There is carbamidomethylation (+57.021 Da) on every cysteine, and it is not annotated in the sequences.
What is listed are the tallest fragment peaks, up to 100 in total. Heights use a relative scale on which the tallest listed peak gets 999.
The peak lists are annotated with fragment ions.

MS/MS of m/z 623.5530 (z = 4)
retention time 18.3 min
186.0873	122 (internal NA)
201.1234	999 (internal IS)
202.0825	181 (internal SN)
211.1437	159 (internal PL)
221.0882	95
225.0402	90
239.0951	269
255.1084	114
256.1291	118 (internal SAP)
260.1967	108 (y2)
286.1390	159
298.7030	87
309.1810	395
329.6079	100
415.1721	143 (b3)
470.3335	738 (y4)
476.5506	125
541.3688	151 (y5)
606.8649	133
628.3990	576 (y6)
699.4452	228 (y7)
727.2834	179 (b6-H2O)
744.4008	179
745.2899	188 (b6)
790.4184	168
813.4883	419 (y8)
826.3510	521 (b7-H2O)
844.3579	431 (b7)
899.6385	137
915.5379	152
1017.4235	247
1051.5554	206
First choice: NYHNESVISNASCTTNASAPLLK (probable)
Modified residues: only the fixed ones; Chemical formula: C104H167N31O38S; Theoretical neutral mass: 2490.1809 Da; Precursor error: +0.8 ppm; Bonds covered: 9 of 22; Precursor neutral mass: 2490.183 Da; Residues the ladder does not order: N1-H3, N4-S6, I8-T15, P20-L21, L22-K23

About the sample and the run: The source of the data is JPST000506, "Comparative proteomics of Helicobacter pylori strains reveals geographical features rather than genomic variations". Sample conditions: organism: Helicobacter pylori. Proteins were digested with trypsin.